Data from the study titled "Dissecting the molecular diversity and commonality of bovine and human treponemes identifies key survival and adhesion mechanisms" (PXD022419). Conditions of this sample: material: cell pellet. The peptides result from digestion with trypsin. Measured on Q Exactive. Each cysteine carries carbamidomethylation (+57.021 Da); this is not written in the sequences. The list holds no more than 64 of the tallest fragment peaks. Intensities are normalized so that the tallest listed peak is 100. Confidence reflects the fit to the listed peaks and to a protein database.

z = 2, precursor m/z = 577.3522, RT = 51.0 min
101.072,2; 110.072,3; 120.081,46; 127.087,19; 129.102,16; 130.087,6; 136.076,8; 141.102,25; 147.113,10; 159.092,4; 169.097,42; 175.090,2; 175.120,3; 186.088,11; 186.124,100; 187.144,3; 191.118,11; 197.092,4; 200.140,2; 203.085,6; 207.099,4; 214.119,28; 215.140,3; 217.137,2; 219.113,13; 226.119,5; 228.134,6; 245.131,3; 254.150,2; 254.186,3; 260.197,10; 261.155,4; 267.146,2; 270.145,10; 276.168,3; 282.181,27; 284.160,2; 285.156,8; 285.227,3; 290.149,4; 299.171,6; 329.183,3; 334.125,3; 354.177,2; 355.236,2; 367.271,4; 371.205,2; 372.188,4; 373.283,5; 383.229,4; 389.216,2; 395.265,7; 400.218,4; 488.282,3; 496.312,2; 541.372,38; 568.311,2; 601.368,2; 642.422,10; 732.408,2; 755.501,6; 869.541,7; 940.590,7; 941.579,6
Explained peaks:
y1	147.11
y2	260.20
y3	373.28
y5	541.37
y6	642.42
y7	755.50
y8	869.54
y9	940.59
b2	214.12
b3	285.16
y1-H2O	129.10
y1-NH3	130.09
b2-NH3	197.09
b3-H2O	267.15
a2	186.12
int(PA-CO)	141.10
int(PA)	169.10
int(AN)	186.09
int(LT-CO)	187.14
int(NL-CO)	200.14
int(LT)	215.14
int(NL)	228.13
int(TPA)	270.15
int(PAI)	282.18
int(ANL)	299.17
int(NLT)	329.18
int(LTPA)	383.23
int(PAIL)	395.27
int(ANLT)	400.22
First choice: NVANLTPAILK [0.99]
Modifications: none
Formula: C52H92N14O15
Calculated monoisotopic mass: 1152.6867 Da
Precursor error: +2.8 ppm
Matched intensity: 69%
From protein: Cyclic nucleotide-binding domain protein (FUT82_04460, A0A0B7GSZ0)
Neutral mass: 1152.690 Da
Order taken from the database: N1-V2, P7-A8
Likely co-fragmented peptide: FAAMMLVQNK, 2+, precursor 576.80. Ions: b2 219.11, y2 261.16, b3 290.15, y3 389.22, y4 488.28, y5 601.37, y6 732.41